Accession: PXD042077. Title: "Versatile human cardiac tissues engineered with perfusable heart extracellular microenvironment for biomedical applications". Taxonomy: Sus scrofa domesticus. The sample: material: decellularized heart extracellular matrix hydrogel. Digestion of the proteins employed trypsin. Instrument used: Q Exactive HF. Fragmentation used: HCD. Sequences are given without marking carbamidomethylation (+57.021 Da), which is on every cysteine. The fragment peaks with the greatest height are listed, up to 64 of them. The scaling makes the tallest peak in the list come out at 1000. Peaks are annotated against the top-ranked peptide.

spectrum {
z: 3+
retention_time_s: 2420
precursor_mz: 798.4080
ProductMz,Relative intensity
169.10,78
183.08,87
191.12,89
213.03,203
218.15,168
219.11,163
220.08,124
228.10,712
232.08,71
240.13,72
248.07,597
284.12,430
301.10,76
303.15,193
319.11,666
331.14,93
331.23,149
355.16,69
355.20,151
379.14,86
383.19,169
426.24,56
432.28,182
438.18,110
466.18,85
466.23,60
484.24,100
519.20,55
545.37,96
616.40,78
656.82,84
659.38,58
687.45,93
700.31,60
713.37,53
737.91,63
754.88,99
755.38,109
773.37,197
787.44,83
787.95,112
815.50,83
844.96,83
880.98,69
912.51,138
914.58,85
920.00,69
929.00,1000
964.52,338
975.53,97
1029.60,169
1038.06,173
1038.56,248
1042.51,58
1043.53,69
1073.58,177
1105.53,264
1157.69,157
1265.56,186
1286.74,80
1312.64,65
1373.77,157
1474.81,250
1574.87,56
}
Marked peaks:
218.15  y2 +AK
331.23  y3 +L
432.28  y4 +T
545.37  y5 +L
616.40  y6 +A
687.45  y7 +A
815.50  y8 +Q
914.58  y9 +V
1029.60  y10 +D
1157.69  y11 +K
1286.74  y12 +E
1373.77  y13 +S
1474.81  y14 +T
737.91  y14^2
787.44  y15^2 +V
844.96  y16^2 +D
929.00  y18^2 +PA
964.52  y19^2 +A
1038.06  y20^2 +F
1073.58  y21^2 +A
248.07  b2 +SC
319.11  b3 +A
466.18  b4 +F
920.00  y18-18^2
301.10  b3-18
519.20  b5-18
220.08  a2
438.18  a4
169.10  internal AP
191.12  internal AF-28
219.11  internal AF
232.08  internal CA
240.13  internal APA
284.12  internal PAD
355.16  internal APAD
379.14  internal CAF
383.19  internal PADV
484.24  internal PADVT
787.95  y15^2+i
1038.56  y20^2+i
Rank 1: SCAFAPADVTSEKDVQAALTLAK
Probability correct: 99%
Competing matches: nothing close
Elemental formula: C103H169N27O36S | Calculated mass: 2392.1944 Da | Precursor error: +3.2 ppm | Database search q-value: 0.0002 | Source protein: 3-hydroxyacyl-CoA dehydrogenase type-2 (HSD17B10, A0A8D1WB63) | Neutral mass: 2392.202 Da | Order not shown by the fragments: S1-C2, P6-A7, A22-K23